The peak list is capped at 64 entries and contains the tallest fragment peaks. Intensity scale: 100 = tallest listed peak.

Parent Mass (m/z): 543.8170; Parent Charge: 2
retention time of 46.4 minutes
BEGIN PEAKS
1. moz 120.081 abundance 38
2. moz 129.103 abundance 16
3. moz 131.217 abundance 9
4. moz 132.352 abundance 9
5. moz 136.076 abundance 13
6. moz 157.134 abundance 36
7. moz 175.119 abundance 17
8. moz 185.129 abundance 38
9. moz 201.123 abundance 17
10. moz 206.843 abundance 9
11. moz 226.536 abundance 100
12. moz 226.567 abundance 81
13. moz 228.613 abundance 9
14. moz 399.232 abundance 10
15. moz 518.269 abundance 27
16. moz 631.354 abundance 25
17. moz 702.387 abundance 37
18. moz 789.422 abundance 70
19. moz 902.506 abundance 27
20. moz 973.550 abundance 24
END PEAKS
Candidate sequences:
1. LALSALNSAAR (99%)
PTMs: none
Formula: C46H83N15O15
Mass error: +0.1 ppm
Backbone bonds with an ion: 7 of 10
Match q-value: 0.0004
Observed mass: 1085.619 Da
Stretches of unproven order: N7-A10
Annotated peaks: {"y1 +R": 175.119, "y5": 518.269, "y6 +L": 631.354, "y7 +A": 702.387, "y8 +S": 789.422, "y9 +L": 902.506, "y10 +A": 973.550, "b2 +LA": 185.129, "a2": 157.134, "internal LS": 201.123}

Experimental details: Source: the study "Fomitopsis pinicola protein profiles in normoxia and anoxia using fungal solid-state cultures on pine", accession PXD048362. The analysed material came from Fomitopsis pinicola. Digest: trypsin. For these measurements the instrument was Orbitrap Exploris 480.